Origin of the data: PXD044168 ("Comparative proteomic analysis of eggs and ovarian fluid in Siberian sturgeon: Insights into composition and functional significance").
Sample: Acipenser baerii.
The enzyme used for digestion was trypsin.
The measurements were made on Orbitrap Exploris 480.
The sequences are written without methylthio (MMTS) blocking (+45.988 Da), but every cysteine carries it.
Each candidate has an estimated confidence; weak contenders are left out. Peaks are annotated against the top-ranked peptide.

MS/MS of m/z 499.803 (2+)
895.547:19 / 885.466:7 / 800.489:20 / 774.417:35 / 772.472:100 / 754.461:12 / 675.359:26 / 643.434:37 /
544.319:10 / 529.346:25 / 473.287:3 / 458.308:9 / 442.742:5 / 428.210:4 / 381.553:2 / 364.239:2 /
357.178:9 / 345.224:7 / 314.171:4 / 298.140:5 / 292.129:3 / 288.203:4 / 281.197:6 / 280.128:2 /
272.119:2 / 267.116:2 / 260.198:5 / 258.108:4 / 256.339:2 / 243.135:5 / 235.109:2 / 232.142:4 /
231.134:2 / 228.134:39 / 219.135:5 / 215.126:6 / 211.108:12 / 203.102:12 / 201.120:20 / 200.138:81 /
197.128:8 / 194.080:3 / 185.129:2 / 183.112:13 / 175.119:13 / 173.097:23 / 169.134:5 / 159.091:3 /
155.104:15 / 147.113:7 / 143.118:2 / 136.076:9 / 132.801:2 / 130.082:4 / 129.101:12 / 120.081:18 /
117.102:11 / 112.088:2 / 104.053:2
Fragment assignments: y1 +R 175.12; y2 +G 232.14; y3 +I 345.22; y4 +I 458.31; y5 +A 529.35; b2 +NI 228.13; b3 +E 357.18; b2-NH3 211.11; a2 200.14; int(ELA) 314.17; Imm-R-NH3 112.09
Proposed sequence: NIELAIIGR [0.99]
PTMs: none; Monoisotopic mass: 997.5920 Da; Intensity explained: 29%; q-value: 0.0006; Residues whose order the peaks leave open: N1-I2